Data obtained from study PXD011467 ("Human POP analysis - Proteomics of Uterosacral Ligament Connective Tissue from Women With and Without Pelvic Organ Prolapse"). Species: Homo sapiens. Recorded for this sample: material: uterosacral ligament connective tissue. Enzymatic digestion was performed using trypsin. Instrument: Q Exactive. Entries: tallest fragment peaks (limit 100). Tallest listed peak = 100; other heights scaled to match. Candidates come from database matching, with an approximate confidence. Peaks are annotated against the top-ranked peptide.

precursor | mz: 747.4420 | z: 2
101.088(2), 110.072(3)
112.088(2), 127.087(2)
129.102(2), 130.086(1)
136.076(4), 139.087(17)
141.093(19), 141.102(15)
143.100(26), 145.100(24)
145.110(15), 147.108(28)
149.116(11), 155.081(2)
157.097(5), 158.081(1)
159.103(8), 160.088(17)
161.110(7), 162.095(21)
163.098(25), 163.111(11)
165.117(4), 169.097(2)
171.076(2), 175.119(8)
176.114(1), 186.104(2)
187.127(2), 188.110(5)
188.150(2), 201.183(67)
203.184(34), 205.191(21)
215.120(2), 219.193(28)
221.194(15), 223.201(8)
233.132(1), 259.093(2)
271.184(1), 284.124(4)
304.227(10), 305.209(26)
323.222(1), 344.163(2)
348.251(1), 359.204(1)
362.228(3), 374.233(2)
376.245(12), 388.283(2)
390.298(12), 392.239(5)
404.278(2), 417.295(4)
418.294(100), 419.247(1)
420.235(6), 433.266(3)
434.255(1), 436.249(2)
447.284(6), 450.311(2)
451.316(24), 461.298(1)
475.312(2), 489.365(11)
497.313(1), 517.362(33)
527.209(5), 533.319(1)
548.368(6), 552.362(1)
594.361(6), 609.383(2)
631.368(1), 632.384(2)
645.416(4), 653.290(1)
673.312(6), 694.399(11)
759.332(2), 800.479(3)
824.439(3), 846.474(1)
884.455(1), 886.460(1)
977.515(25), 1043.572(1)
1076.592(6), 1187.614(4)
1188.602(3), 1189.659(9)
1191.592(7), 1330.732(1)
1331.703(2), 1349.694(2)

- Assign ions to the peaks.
  451.316 y(1) +K(itraq8); 694.399 y(3) +NE; 977.515 y(6) +PAD; 1076.592 y(7) +V; 418.294 b(1) +(itraq8)-L; 517.362 b(2) +V; 800.479 b(5) +PAD; 390.298 a(1); 489.365 a(2); 284.124 internal PAD; 527.209 internal PADNE; 305.209 whole tag

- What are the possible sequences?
  (itraq8)-LVPADNEK(itraq8) (85%)

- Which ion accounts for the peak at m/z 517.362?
  That peak, m/z 517.362, is b(2): the first 2 residues (LV), charge 1+.

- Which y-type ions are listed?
  y1, y3, y6 and y7.

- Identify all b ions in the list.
  b1, b2 and b5.